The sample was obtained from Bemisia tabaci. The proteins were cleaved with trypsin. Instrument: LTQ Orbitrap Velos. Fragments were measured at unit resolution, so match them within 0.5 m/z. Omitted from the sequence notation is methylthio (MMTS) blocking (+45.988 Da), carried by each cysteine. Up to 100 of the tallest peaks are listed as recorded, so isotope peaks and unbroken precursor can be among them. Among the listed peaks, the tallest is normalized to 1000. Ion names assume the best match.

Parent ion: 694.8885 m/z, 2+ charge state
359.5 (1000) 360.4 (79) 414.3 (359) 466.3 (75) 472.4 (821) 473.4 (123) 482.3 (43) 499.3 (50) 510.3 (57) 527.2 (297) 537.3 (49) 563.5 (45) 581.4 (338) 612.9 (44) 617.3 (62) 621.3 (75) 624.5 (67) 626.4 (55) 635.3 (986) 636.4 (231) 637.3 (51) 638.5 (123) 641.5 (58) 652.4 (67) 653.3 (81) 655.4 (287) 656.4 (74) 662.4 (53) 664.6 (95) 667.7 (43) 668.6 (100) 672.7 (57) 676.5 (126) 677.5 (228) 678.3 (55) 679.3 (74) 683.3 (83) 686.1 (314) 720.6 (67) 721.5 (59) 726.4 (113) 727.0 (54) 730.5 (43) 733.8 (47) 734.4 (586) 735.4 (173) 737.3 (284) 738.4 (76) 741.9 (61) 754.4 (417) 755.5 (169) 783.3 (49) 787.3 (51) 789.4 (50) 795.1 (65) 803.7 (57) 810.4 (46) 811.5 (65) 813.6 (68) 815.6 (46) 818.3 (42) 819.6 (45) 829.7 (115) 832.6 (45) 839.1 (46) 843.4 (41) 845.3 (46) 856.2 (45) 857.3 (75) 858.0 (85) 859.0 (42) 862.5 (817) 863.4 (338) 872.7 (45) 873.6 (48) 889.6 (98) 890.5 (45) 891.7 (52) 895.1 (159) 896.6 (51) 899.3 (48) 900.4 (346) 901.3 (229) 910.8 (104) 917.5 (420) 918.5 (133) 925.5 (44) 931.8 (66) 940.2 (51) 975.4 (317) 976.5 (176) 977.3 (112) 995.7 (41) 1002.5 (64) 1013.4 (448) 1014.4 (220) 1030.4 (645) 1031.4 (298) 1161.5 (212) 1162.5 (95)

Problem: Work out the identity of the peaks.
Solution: 472.4 [y4], 635.3 [y5], 734.4 [y6], 862.5 [y7], 975.4 [y8], 1161.5 [y9], 581.4 [y9 2+], 638.5 [y10 2+], 414.3 [b3], 527.2 [b4], 655.4 [b5], 754.4 [b6], 917.5 [b7], 617.3 [y5-H2O], 510.3 [b4-NH3], 900.4 [b7-NH3], 499.3 [a4], 726.4 [a6], 1002.5 [a8], 686.1 [parent-H2O 2+], 473.4 [y4 isotope], 636.4 [y5 isotope], 656.4 [b5 isotope], 735.4 [y6 isotope], 755.5 [b6 isotope], 863.4 [y7 isotope], 901.3 [b7-NH3 isotope], 918.5 [b7 isotope], 976.5 [y8 isotope], 1162.5 [y9 isotope]

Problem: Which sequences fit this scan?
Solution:
1. LNWLQVYLPSR, 0.99

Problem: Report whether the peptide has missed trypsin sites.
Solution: Count: 0.